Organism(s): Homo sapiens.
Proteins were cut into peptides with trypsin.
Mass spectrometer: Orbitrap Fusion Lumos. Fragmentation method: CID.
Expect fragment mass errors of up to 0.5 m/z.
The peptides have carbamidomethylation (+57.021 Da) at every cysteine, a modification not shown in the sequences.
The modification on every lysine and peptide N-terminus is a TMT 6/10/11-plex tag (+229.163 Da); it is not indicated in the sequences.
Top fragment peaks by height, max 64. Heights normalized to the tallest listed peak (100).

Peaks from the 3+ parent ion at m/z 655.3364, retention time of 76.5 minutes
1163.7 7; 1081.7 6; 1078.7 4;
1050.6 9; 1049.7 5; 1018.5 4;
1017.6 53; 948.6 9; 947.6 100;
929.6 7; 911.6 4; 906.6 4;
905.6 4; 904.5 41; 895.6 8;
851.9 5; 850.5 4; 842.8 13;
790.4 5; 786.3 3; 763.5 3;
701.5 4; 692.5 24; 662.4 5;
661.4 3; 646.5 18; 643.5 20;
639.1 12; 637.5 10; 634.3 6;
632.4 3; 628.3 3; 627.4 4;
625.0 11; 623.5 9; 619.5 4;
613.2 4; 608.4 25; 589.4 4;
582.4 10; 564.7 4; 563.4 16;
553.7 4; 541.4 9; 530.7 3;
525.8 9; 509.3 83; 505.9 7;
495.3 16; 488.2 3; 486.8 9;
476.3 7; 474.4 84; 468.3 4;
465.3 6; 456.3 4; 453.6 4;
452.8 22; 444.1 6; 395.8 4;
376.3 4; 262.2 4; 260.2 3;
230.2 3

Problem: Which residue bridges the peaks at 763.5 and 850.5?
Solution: With a residue mass of 87.0, serine (S) matches the gap of 87.0.

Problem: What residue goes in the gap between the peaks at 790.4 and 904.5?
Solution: Spacing 114.1 -> asparagine (N), residue mass 114.0.

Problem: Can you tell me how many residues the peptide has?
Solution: 16 amino acid residues.

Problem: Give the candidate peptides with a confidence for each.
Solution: EMGNENIPSTVSTISR
Assignment confidence: 0.99

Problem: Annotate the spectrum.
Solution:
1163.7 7 none; 1081.7 6 none; 1078.7 4 none;
1050.6 9 none; 1049.7 5 none; 1018.5 4 b7 isotope;
1017.6 53 b7; 948.6 9 y9 isotope; 947.6 100 y9;
929.6 7 none; 911.6 4 none; 906.6 4 none;
905.6 4 b6 isotope; 904.5 41 b6; 895.6 8 b15^2+;
851.9 5 none; 850.5 4 y8; 842.8 13 none;
790.4 5 b5; 786.3 3 none; 763.5 3 y7;
701.5 4 none; 692.5 24 b11-H2O^2+; 662.4 5 y6;
661.4 3 b4; 646.5 18 none; 643.5 20 none;
639.1 12 none; 637.5 10 none; 634.3 6 none;
632.4 3 none; 628.3 3 none; 627.4 4 none;
625.0 11 none; 623.5 9 none; 619.5 4 none;
613.2 4 none; 608.4 25 none; 589.4 4 none;
582.4 10 none; 564.7 4 none; 563.4 16 y5;
553.7 4 none; 541.4 9 none; 530.7 3 none;
525.8 9 none; 509.3 83 b7^2+; 505.9 7 none;
495.3 16 none; 488.2 3 none; 486.8 9 none;
476.3 7 y4; 474.4 84 y9^2+; 468.3 4 none;
465.3 6 none; 456.3 4 none; 453.6 4 none;
452.8 22 b6^2+; 444.1 6 none; 395.8 4 none;
376.3 4 none; 262.2 4 y2; 260.2 3 none;
230.2 3 none